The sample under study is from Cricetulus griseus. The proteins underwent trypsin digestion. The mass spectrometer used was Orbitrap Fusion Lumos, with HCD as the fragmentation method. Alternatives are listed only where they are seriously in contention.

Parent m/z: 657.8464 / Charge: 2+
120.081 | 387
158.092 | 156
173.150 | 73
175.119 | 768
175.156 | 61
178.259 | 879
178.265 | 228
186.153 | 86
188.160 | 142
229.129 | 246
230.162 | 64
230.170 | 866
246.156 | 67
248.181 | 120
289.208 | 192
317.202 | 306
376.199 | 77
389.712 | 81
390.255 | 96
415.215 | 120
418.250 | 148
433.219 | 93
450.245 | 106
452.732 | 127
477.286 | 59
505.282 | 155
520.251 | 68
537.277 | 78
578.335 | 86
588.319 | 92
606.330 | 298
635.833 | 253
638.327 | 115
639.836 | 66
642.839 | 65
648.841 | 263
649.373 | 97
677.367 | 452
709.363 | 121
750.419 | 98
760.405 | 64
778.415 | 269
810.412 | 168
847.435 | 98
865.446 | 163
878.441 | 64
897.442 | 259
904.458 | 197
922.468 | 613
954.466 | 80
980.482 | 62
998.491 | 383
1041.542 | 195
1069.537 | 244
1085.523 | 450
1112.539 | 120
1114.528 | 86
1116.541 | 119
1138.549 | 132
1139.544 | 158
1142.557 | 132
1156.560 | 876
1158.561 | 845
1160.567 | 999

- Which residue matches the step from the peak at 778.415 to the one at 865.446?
  The spacing comes out at 87.031. That corresponds to serine (S), residue mass 87.032.

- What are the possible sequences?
  * (+229.16)-STSTATSGFAR (0.99)

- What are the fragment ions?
  m/z 120.081: Imm-F
m/z 158.092: y(1)-NH3+
m/z 175.119: y(1)+
m/z 229.129: y(2)-NH3+
m/z 230.170: cleaved tag
m/z 246.156: y(2)+
m/z 289.208: a(1)+
m/z 317.202: b(1)+
m/z 376.199: y(3)-NH3+
m/z 390.255: a(2)+
m/z 418.250: b(2)+
m/z 433.219: y(4)-NH3+
m/z 450.245: y(4)+
m/z 477.286: a(3)+
m/z 505.282: b(3)+
m/z 520.251: y(5)-NH3+
m/z 537.277: y(5)+
m/z 578.335: a(4)+
m/z 588.319: b(4)-H2O+
m/z 606.330: b(4)+
m/z 638.327: y(6)+
m/z 648.841: prec-H2O++
m/z 649.373: a(5)+
m/z 677.367: b(5)+
m/z 709.363: y(7)+
m/z 750.419: a(6)+
m/z 760.405: b(6)-H2O+
m/z 778.415: b(6)+
m/z 810.412: y(8)+
m/z 847.435: b(7)-H2O+
m/z 865.446: b(7)+
m/z 897.442: y(9)+
m/z 904.458: b(8)-H2O+
m/z 922.468: b(8)+
m/z 980.482: y(10)-H2O+
m/z 998.491: y(10)+
m/z 1041.542: a(9)+
m/z 1069.537: b(9)+